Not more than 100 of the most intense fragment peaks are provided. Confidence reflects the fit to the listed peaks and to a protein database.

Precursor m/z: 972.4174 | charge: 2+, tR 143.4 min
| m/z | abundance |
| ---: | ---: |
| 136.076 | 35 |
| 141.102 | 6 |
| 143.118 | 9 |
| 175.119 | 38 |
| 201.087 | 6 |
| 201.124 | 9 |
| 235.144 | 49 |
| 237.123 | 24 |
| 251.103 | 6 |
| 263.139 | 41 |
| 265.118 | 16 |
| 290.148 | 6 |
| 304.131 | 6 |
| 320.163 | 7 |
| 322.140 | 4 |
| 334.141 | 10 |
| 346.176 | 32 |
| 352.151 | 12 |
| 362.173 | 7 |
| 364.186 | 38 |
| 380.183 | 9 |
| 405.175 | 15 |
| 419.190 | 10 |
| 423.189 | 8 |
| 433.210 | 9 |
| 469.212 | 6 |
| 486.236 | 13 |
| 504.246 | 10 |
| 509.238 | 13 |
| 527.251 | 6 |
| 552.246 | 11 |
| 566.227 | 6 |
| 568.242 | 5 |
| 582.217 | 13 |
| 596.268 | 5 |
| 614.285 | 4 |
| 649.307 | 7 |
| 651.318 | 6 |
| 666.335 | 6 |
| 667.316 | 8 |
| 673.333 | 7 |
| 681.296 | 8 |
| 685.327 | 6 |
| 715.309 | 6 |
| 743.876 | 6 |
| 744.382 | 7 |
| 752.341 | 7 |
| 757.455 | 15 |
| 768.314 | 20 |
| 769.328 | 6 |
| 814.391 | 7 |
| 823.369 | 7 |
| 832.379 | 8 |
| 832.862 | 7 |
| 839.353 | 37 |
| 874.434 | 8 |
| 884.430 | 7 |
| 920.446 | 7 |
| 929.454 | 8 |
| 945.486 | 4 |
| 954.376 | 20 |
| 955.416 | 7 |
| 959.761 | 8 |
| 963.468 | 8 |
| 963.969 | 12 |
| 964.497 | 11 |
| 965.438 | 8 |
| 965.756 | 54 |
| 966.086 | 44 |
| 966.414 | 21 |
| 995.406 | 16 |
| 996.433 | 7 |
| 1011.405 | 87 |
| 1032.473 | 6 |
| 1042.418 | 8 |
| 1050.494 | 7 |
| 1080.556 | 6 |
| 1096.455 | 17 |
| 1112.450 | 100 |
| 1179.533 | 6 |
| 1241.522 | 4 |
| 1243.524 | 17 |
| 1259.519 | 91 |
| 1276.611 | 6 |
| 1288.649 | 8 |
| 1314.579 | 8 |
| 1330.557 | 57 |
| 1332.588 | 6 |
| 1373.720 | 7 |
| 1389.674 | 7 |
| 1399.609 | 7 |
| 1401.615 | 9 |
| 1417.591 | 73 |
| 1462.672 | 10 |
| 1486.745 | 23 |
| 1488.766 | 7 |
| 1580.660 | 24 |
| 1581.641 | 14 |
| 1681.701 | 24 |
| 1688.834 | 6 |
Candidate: YVTYSAFTGDASVM[Dioxidation]EDR
Estimated confidence: 90%
Elemental formula: C83H122N20O32S; Precursor mass error: -2.7 ppm; Intensity explained: 61%; Backbone bonds with an ion: 15 of 16; Order not shown by the fragments: Y1-V2
Fragment annotation:
1112.450 y10
1259.519 y11
1011.405 y9
1417.591 y13
1330.557 y12
235.144 a2
263.139 b2
175.119 y1
364.186 b3
839.353 y7
136.076 Y immonium
346.176 b3-18
1681.701 y15
1580.660 y14
237.123 int(TY-28)
768.314 y6
954.376 y8
265.118 int(TY)
509.238 b4-18
582.217 y4
352.151 int(TYS)
419.190 y3
334.141 int(TYS-18)
201.124 int(VT)
667.316 b6-18
681.296 y5
423.189 int(TYSA)
832.379 b7
814.391 b7-18
685.327 b6
290.148 y2
527.251 b4
304.131 int(YSA-18)
251.103 int(YS)
596.268 b5-18
614.285 b5
322.140 int(YSA)
1241.522 y11-18

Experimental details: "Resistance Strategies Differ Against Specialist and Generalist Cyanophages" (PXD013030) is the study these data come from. Peptides were generated by digestion with trypsin. MS instrument: Q Exactive | fragmentation: HCD.